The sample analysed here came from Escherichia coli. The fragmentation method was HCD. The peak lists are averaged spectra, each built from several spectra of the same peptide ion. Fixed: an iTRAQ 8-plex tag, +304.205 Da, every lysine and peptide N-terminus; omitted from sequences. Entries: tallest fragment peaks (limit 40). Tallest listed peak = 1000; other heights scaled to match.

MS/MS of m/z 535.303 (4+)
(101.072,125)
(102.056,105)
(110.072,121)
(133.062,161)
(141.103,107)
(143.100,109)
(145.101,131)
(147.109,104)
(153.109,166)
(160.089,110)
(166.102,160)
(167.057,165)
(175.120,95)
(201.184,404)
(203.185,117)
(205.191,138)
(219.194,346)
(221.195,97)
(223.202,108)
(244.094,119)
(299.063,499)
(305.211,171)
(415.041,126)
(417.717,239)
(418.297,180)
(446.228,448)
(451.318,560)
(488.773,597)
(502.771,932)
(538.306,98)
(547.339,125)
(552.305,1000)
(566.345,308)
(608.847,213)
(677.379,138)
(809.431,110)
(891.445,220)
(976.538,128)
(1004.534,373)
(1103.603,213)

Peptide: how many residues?
Residue count: 13.

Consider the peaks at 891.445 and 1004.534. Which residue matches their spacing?
The residue mass of leucine or isoleucine (L/I) is 113.084, which matches the gap of 113.089.

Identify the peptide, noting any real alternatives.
{"REEDGIVLIDQDK": "99%"}

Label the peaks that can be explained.
  552.305 b7²⁺
  502.771 b6²⁺
  451.318 y1
  446.228 b5²⁺
  1004.534 b6
  566.345 y2
  417.717 b4²⁺
  891.445 b5
  1103.603 b7
  608.847 b8²⁺
  305.211 intact tag
  677.379 y3-NH3
  976.538 a6
  101.072 imm(Q)
  244.094 internal DQ
  809.431 y4
  102.056 imm(E)